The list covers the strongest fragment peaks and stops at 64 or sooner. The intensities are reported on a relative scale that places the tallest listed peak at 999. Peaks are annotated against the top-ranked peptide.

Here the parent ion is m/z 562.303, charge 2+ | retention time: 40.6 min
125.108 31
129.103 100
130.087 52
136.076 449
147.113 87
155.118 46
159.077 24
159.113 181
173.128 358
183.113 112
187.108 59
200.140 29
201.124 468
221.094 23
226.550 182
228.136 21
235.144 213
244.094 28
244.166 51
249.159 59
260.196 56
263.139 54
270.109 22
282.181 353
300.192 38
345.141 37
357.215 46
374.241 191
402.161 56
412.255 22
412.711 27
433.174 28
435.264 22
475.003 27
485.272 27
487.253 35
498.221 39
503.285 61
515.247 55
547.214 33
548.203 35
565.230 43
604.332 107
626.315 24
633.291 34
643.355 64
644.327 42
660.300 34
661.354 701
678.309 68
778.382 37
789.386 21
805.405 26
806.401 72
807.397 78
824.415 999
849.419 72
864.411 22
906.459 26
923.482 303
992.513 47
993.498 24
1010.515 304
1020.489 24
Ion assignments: {"147.113": "y1", "260.196": "y2", "374.241": "y3", "503.285": "y4", "604.332": "y5", "661.354": "y6", "824.415": "y7", "412.711": "y7(2+)", "923.482": "y8", "1010.515": "y9", "201.124": "b2", "300.192": "b3", "864.411": "b8", "129.103": "y1-H2O", "130.087": "y1-NH3", "357.215": "y3-NH3", "485.272": "y4-H2O", "644.327": "y6-NH3", "806.401": "y7-H2O", "807.397": "y7-NH3", "906.459": "y8-NH3", "992.513": "y9-H2O", "993.498": "y9-NH3", "183.113": "b2-H2O", "282.181": "b3-H2O", "173.128": "a2", "159.077": "GT internal", "159.113": "SV-CO internal", "187.108": "SV internal", "200.140": "NL-CO internal", "221.094": "YG internal", "228.136": "NL internal", "235.144": "VY-CO internal", "244.094": "EN internal", "263.139": "VY internal", "345.141": "TEN internal", "402.161": "GTEN internal", "136.076": "Imm-Y"}
Top hit: LSVYGTENLK
Match confidence: firm, 99%
PTMs: none | Formula: C50H82N12O17 | Calculated monoisotopic mass: 1122.5921 Da | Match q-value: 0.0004 | Observed mass: 1122.591 Da

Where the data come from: The sample material stems from Fomitopsis pinicola. For digestion, trypsin was used. Instrument used: Orbitrap Exploris 480.